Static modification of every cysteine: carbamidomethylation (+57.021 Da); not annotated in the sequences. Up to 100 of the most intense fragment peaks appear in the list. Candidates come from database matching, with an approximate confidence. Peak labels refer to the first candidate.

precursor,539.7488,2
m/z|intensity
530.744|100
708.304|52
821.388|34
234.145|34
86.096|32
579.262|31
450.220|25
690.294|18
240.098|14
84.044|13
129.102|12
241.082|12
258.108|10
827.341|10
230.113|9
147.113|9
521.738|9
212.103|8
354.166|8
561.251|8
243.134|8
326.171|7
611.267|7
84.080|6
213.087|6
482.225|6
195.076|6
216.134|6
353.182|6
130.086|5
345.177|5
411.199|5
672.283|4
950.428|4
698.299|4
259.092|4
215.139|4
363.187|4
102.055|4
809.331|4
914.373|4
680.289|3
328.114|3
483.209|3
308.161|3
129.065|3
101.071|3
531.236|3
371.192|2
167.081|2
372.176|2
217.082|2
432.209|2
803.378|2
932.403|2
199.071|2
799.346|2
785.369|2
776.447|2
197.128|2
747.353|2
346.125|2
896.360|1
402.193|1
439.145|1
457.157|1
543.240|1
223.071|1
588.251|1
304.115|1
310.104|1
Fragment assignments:
- imm. E-H2O, 84.044
- imm. K-NH3, 84.080
- imm. L/I, 86.096
- a1+, 101.071
- imm. E, 102.055
- y1-H2O+, 129.102
- y1-NH3+, 130.086
- y1+, 147.113
- ES-H2O internal, 199.071
- EI-CO internal, 215.139
- y2-H2O+, 216.134
- ES internal, 217.082
- a2+, 230.113
- y2+, 234.145
- b2-H2O+, 240.098
- b2-NH3+, 241.082
- EI internal, 243.134
- b2+, 258.108
- EE internal, 259.092
- SES internal, 304.115
- EES-H2O internal, 328.114
- y3-H2O+, 345.177
- EES internal, 346.125
- b3-H2O+, 353.182
- b3-NH3+, 354.166
- y3+, 363.187
- b3+, 371.192
- EIE internal, 372.176
- y7-H2O++, 402.193
- y7++, 411.199
- y4-H2O+, 432.209
- y4+, 450.220
- b4-H2O+, 482.225
- b4-NH3+, 483.209
- p-H2O++, 530.744
- p-NH3++, 531.236
- y5-H2O+, 561.251
- y5+, 579.262
- b5-H2O+, 611.267
- y6-H2O+, 690.294
- b6-H2O+, 698.299
- y6+, 708.304
- y7-H2O+, 803.378
- y7+, 821.388
- b7-H2O+, 827.341
- b8-H2O+, 914.373
- y8+, 950.428
Top hit: QEIEESESK
P(correct): 0.99
Not ruled out: none
Modifications: none
Elemental formula: C43H71N11O21
Error: +0.4 ppm
Intensity explained: 88%
Cleavages seen: 8 of 8
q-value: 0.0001
Order not shown by the fragments: none

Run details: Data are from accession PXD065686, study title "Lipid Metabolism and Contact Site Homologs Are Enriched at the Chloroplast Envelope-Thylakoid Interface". The sample was prepared from Lathyrus oleraceus. The sample: material: chloroplast membrane fraction; extract: sucrose gradient membrane fraction, in-gel tryptic digest. The proteins were cleaved with trypsin. Instrument used: Orbitrap Eclipse.